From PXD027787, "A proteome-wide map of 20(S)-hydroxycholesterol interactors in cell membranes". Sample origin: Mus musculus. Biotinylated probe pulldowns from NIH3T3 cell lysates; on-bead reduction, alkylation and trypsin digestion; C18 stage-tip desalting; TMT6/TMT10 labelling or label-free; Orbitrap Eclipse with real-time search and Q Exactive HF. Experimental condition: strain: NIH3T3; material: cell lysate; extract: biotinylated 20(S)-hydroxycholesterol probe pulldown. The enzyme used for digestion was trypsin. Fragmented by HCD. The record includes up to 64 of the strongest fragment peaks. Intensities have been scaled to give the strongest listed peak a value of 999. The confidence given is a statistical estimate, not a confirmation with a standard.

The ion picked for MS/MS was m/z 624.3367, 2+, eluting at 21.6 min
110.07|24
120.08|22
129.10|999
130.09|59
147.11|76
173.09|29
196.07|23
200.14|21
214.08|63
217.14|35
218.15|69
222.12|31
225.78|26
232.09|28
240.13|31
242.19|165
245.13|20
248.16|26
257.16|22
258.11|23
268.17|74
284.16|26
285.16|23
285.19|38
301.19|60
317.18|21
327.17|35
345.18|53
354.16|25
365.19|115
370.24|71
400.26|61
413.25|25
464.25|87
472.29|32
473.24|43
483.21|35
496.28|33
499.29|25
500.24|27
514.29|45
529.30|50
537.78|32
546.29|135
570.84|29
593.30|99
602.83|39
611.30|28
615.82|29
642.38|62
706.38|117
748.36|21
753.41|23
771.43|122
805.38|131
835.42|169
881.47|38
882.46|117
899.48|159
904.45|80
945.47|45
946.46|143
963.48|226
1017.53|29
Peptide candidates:
1. [Carbamyl]-LKQEIEVM[Oxidation]AK (confidence 85%)
PTMs: carbamylation on the N-terminus and oxidation on M8 | Calculated mass: 1246.6591 Da | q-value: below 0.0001 | From protein: CAAX prenyl protease 1 homolog (Zmpste24, Q80W54) | Protein positions: 234-243 | Neutral mass: 1246.659 Da | Order not shown by the fragments: none
Fragment matches: 147.11 -> y1; 218.15 -> y2; 365.19 -> y3; 464.25 -> y4; 593.30 -> y5; 706.38 -> y6; 835.42 -> y7; 963.48 -> y8; 546.29 -> y9 2+; 285.19 -> b2; 413.25 -> b3; 130.09 -> y1-NH3; 200.14 -> y2-H2O; 301.19 -> y3-CH4SO; 400.26 -> y4-CH4SO; 529.30 -> y5-CH4SO; 642.38 -> y6-CH4SO; 771.43 -> y7-CH4SO; 899.48 -> y8-CH4SO; 945.47 -> y8-H2O; 946.46 -> y8-NH3; 473.24 -> y8-H2O 2+; 514.29 -> y9-CH4SO 2+; 537.78 -> y9-NH3 2+; 268.17 -> b2-NH3; 129.10 -> a1; 615.82 -> precursor-NH3 2+; 257.16 -> internal KQ; 258.11 -> internal QE; 499.29 -> internal KQEI; 500.24 -> internal QEIE